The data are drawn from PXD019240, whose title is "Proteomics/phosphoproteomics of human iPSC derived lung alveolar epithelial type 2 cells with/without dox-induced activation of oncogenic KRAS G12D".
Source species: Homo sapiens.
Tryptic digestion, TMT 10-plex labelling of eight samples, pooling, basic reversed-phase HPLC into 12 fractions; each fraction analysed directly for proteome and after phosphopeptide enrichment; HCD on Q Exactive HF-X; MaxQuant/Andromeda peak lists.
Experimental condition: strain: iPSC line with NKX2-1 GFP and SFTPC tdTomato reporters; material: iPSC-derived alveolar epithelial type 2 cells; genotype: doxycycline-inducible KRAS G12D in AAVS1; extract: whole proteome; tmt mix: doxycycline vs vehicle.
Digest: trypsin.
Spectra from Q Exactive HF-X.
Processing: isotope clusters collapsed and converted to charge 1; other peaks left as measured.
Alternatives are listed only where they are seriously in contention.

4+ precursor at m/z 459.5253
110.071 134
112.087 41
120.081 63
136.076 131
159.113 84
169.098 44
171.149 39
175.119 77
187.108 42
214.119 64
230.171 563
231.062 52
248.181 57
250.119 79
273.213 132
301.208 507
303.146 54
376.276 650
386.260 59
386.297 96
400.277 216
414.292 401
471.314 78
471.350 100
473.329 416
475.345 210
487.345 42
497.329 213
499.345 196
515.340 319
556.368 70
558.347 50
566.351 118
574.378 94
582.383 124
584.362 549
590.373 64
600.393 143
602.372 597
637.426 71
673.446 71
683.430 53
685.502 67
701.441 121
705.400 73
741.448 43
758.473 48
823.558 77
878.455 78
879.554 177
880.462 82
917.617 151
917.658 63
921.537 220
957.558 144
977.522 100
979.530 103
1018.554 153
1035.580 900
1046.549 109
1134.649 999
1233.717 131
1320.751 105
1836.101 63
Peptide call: (tmt)-ALTSVVNYREPK(tmt) (0.99)
Molecular formula: C77[13C]8H141N19[15N]2O23; Monoisotopic mass: 1834.0718 Da; Backbone bonds with an ion: 11 of 11; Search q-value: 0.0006; Organism: Homo sapiens; Precursor neutral mass: 1834.072 Da; Order taken from the database: none
Labelled peaks:
110.071 134 unknown
112.087 41 imm. R-NH3
120.081 63 unknown
136.076 131 imm. Y
159.113 84 internal SV-CO
169.098 44 internal SV-H2O
171.149 39 unknown
175.119 77 unknown
187.108 42 internal SV
214.119 64 internal VN
230.171 563 cleaved tag
231.062 52 unknown
248.181 57 unknown
250.119 79 unknown
273.213 132 a1
301.208 507 b1
303.146 54 unknown
376.276 650 y1
386.260 59 unknown
386.297 96 a2
400.277 216 unknown
414.292 401 b2
471.314 78 unknown
471.350 100 unknown
473.329 416 y2
475.345 210 unknown
487.345 42 a3
497.329 213 b3-H2O
499.345 196 unknown
515.340 319 b3
556.368 70 unknown
558.347 50 unknown
566.351 118 unknown
574.378 94 a4
582.383 124 unknown
584.362 549 b4-H2O
590.373 64 unknown
600.393 143 unknown
602.372 597 b4
637.426 71 unknown
673.446 71 a5
683.430 53 b5-H2O
685.502 67 unknown
701.441 121 b5
705.400 73 unknown
741.448 43 y4-NH3
758.473 48 y4
823.558 77 unknown
878.455 78 unknown
879.554 177 unknown
880.462 82 unknown
917.617 151 unknown
917.658 63 unknown
921.537 220 y5
957.558 144 unknown
977.522 100 unknown
979.530 103 unknown
1018.554 153 y6-NH3
1035.580 900 y6
1046.549 109 unknown
1134.649 999 y7
1233.717 131 b9
1320.751 105 y9
1836.101 63 unknown